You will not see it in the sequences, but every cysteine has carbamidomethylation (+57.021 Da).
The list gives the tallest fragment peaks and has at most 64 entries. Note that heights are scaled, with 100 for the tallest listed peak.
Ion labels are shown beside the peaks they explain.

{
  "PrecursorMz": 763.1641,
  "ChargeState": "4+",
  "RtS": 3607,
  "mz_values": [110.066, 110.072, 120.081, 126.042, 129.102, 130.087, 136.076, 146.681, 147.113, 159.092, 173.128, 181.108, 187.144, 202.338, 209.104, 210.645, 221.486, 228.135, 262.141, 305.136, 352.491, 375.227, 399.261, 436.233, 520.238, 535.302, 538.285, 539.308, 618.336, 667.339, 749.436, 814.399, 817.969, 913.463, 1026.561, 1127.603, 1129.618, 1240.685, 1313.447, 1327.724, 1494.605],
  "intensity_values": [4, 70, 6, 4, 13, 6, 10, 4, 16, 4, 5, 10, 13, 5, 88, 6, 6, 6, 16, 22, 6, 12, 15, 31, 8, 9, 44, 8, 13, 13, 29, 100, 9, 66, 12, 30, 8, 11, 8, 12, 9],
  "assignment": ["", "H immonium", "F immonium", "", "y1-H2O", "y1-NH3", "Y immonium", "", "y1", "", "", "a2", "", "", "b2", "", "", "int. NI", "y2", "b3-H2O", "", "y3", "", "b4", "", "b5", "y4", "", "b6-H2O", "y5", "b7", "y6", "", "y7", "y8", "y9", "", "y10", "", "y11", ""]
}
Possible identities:
1. HANIVTLHDIIHTEKSLTLVFEYLDK [very strong, 99%]
Modifications: none
Theoretical neutral mass: 3048.6284 Da
Observed mass: 3048.627 Da

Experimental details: The analysed material came from Homo sapiens. Proteolytic enzyme: trypsin. Ions fragmented via HCD.